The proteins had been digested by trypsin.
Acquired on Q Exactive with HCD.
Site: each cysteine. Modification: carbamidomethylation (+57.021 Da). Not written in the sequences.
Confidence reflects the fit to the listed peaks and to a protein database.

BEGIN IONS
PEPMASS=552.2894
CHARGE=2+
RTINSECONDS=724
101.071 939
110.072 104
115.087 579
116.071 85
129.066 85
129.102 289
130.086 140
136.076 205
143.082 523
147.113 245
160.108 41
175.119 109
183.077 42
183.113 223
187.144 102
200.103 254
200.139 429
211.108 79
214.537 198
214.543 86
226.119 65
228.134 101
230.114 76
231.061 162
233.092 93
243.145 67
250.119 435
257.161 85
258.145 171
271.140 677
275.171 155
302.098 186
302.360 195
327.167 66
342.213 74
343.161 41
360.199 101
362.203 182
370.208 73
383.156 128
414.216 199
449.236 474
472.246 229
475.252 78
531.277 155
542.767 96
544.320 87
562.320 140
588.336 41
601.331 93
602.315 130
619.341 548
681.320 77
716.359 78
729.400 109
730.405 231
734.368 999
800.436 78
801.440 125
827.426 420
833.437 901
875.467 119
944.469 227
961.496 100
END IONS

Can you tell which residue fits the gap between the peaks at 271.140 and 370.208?
For a gap of 99.068, the match is valine (V), with residue mass 99.068.

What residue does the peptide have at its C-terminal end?
The residue is lysine (K).

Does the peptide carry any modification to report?
No reportable modification.

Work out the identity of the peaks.
101.071 is Q immonium; 115.087 is a2; 129.102 is y1-H2O; 130.086 is y1-NH3; 143.082 is b2; 147.113 is y1; 200.103 is int. AQ; 200.139 is int. QV-CO; 228.134 is int. QV; 243.145 is a3; 257.161 is y2-H2O; 258.145 is y2-NH3; 271.140 is b3; 275.171 is y2; 342.213 is a4; 343.161 is int. QVD; 362.203 is y3; 370.208 is b4; 449.236 is y4; 472.246 is y9-H2O++; 562.320 is y5; 601.331 is y6-H2O; 602.315 is y6-NH3; 619.341 is y6; 716.359 is y7-H2O; 734.368 is y7; 833.437 is y8; 944.469 is y9-NH3; 961.496 is y9

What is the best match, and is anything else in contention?
AAQVDGLSSQK, near certain, 99%

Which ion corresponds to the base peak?
m/z 734.368, ion y7, the last 7 residues (DGLSSQK), charge 1+.